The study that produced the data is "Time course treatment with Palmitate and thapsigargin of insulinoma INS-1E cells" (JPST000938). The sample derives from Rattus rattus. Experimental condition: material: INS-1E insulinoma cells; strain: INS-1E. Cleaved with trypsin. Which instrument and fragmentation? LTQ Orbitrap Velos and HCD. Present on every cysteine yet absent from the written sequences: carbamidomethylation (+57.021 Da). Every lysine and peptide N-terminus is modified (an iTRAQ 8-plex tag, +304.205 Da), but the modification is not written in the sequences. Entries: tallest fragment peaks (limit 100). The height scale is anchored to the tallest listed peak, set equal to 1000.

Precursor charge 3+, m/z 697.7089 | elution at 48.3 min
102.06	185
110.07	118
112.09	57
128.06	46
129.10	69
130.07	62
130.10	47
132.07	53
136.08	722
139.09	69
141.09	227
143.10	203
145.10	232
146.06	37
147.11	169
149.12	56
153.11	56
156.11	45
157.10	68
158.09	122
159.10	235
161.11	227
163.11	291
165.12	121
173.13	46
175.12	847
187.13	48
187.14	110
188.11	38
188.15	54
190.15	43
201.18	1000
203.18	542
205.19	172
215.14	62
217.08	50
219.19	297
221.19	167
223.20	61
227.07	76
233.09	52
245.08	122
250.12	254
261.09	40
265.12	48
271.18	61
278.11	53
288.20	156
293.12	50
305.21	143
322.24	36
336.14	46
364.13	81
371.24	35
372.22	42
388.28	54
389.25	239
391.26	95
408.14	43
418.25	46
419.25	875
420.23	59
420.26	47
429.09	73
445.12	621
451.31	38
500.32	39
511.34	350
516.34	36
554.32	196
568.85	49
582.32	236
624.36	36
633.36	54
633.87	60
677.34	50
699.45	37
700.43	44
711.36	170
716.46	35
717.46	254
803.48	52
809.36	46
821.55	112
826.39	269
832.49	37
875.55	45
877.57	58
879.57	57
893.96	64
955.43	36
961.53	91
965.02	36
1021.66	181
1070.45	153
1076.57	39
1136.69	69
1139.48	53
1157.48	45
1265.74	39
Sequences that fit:
* NYEDEDSLKTLR (prob. 99%)
Formula: C76[13C]14H147N23[15N]2O31 | Monoisotopic mass: 2090.1105 Da | Intensity explained: 43% | Bond coverage: 11 of 11 | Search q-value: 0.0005 | Protein match: DNA topoisomerase 2-alpha (Top2a, P41516) | Position in protein: 519-530 | Precursor neutral mass: 2090.105 Da
Peak annotations: 175.12: y1+; 288.20: y2+; 389.25: y3+; 821.55: y4+; 1021.66: y6+; 511.34: y6++; 1136.69: y7+; 568.85: y7++; 1265.74: y8+; 633.36: y8++; 419.25: b1+; 582.32: b2+; 711.36: b3+; 826.39: b4+; 955.43: b5+; 1070.45: b6+; 1157.48: b7+; 158.09: y1-NH3+; 271.18: y2-NH3+; 371.24: y3-H2O+; 372.22: y3-NH3+; 624.36: y8-H2O++; 809.36: b4-NH3+; 1139.48: b7-H2O+; 391.26: a1+; 554.32: a2+; 408.14: internal YED; 102.06: imm(E); 112.09: imm(R-NH3); 136.08: imm(Y); 305.21: cleaved tag; 420.26: b1+ iso1; 633.87: y8++ iso1